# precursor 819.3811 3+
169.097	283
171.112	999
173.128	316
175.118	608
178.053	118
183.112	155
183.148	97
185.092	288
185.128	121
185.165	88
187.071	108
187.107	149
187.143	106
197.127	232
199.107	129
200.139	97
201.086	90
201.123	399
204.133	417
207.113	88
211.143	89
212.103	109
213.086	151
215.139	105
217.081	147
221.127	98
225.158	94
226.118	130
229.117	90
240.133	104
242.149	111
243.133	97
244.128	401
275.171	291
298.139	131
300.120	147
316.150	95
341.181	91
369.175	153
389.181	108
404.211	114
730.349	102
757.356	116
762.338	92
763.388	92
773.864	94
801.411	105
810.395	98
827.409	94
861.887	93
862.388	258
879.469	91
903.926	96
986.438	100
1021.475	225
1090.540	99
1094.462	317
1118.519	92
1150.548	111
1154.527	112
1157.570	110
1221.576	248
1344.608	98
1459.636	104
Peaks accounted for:
y2 +GK: 204.13
y3 +A: 275.17
y4 +E: 404.21
y7 +M(ox)YL: 827.41
y9 +GH: 1021.48
y11 +AE: 1221.58
y16(2+): 861.89
b2 +VA: 171.11
y2-NH3: 187.11
int. VDT-H2O: 298.14
int. VDT: 316.15
Possible identities:
* VAVDTTFSLDDAAEGHM(ox)YLEAGK (highly likely)
Mods: oxidation on M17
Calculated monoisotopic mass: 2455.1213 Da
Error: +0.1 ppm
Intensity explained: 27%
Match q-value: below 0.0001
Source protein: Enoyl reductase (ER) domain-containing protein (PHATRDRAFT_18893, B7FTU0)
Residues: 332-354
Order taken from the database: V1-A2, V3-F7, S8-A12, A13-E14, G15-H16, M17-L19, G22-K23

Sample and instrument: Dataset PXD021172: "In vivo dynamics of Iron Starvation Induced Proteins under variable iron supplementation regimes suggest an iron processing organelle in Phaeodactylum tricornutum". The biological material was derived from Phaeodactylum tricornutum. Sample details: material: cells. Digestion was done with trypsin. The peptides were measured on Q Exactive Plus.